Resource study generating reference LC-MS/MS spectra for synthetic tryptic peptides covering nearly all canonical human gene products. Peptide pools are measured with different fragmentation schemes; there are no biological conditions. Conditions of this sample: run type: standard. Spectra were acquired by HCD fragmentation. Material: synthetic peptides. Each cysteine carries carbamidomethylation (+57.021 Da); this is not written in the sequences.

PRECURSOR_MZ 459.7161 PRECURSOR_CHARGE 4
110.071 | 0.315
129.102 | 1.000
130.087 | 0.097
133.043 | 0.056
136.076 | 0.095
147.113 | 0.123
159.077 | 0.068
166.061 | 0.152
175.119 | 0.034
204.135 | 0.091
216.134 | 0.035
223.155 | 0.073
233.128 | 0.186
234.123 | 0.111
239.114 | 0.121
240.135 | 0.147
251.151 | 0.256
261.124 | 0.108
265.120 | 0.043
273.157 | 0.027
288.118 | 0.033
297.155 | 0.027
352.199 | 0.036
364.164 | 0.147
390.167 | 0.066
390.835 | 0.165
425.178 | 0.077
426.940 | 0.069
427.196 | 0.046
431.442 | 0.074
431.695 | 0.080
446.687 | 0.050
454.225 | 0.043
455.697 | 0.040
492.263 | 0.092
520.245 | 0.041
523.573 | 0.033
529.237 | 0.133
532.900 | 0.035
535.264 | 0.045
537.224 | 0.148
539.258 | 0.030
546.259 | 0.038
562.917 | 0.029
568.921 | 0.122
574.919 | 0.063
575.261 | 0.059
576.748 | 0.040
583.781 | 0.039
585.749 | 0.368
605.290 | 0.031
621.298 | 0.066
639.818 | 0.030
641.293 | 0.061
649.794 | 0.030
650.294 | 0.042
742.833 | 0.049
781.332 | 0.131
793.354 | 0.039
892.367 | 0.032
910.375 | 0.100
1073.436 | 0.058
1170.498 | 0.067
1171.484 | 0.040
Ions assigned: y1-H2O = 129.102 | y9 2+ = 585.749 | Imm-H = 110.071 | b2 = 251.151 | int(PY-CO) = 233.128 | y9 3+ = 390.835 | y8 2+ = 537.224 | y3 = 364.164 | y13 3+ = 529.237 | y6 = 781.332 | y1 = 147.113 | int(HT) = 239.114 | int(PY) = 261.124 | y7 = 910.375 | y1-NH3 = 130.087 | Imm-Y = 136.076 | y4 = 492.263 | y2 = 204.135 | y14 4+ 13C = 431.695 | int(HTGE) = 425.178 | y14 4+ = 431.442 | a2 = 223.155 | int(TG) = 159.077 | y9 = 1170.498 | y5 = 621.298 | int(PYE) = 390.167 | y14 3+ = 574.919 | y8 = 1073.436 | Imm-C(cam) = 133.043 | y7-H2O 2+ = 446.687 | y12 2+ = 742.833 | y10 2+ 13C = 650.294 | b5-H2O = 520.245 | y7 2+ = 455.697 | y9-H2O 2+ = 576.748 | y13 2+ = 793.354 | b3 = 352.199 | int(TGE) = 288.118 | y7-H2O = 892.367 | y10 2+ = 649.794
Best candidate: IHTGEKPYECEKCGK 99%
Formula: C77H122N22O26S2
Share of listed intensity explained: 79%
Backbone bonds with an ion: 13 of 14